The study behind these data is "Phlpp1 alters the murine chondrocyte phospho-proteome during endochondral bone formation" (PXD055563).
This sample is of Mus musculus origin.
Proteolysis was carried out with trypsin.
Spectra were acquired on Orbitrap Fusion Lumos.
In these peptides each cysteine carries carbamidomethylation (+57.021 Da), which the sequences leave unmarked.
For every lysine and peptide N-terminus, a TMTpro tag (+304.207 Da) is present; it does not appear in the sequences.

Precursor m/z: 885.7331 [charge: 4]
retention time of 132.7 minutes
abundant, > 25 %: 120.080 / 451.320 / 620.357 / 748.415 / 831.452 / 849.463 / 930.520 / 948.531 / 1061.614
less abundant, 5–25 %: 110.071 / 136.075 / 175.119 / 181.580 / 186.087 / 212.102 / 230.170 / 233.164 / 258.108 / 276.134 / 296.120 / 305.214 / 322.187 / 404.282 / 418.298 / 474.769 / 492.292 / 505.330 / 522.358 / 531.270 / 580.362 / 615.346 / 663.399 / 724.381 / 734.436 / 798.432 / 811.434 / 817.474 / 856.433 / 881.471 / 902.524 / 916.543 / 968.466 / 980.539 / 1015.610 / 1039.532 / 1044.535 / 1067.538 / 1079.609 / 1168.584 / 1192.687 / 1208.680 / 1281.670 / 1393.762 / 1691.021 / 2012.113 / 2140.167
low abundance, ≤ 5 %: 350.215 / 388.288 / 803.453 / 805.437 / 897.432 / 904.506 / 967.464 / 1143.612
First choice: LSDQTVLFQGAGEAALGIAHLVVM(+15.99)AM(+15.99)EK
Chance of being right: 0.99
Modified residues: oxidation on M24 and oxidation on M26; Calculated monoisotopic mass: 3538.9025 Da; Mass error: +0.2 ppm; Intensity explained: 75%; Source protein: NADP-dependent malic enzyme (Me1, P06801); Residues: 292-319; Measured neutral mass: 3538.903 Da; Order not fixed by the main ion series: Q9-G10, A11-L21, V23-M24, A25-M26
Peaks accounted for:
451.320,y1
580.362,y2
798.432,y4
1044.535,y6
1143.612,y7
418.298,b1
505.330,b2
620.357,b3
748.415,b4
849.463,b5
948.531,b6
1061.614,b7
1208.680,b8
1393.762,b10
663.399,y3-64
734.436,y4-64
980.539,y6-64
1079.609,y7-64
1192.687,y8-64
724.381,y10-17^2+
2012.113,y17-64
2140.167,y19-64
831.452,b5-18
930.520,b6-18
881.471,precursor-17^4+
186.087,int. QG
258.108,int. AGE
276.134,int. FQ
322.187,int. IAH
110.071,immonium H
120.080,immonium F
305.214,cleaved tag